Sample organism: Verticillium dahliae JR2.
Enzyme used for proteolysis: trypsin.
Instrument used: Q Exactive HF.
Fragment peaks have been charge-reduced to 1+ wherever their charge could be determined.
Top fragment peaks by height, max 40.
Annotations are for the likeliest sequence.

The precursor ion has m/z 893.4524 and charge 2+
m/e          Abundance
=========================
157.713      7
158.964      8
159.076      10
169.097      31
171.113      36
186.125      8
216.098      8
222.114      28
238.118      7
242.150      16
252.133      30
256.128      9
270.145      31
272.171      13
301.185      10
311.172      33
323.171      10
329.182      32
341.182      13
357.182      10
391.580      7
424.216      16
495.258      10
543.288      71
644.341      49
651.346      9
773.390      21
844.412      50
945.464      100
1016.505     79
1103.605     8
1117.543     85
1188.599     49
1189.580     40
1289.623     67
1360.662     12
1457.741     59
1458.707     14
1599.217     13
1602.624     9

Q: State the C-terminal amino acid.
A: Arginine, written R.

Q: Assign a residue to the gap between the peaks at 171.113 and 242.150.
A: They sit 71.037 apart, and that matches alanine (A) (residue mass 71.037).

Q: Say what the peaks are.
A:
ion	m/z
y_2	272.171
y_5	543.288
y_6	644.341
y_7	773.390
y_8	844.412
y_9	945.464
y_10	1016.505
y_11	1117.543
y_12	1188.599
y_13	1289.623
y_14	1360.662
y_15	1457.741
b_2	171.113
b_3	242.150
b_4	329.182
b_4-H2O	311.172
b_8-H2O	651.346
a_4	301.185
int. AS	159.076
int. PA	169.097
int. GAS	216.098
int. ASP-H2O	238.118
int. PAT-H2O	252.133
int. ASP	256.128
int. PAT	270.145
int. PATA	341.182

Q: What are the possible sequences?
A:
1. LGASPATATATAETPSSPR: 99%

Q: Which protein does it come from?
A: Autophagy-related protein 18 (BJF96_g6263, A0A2J8FAR5), residues 264 to 282.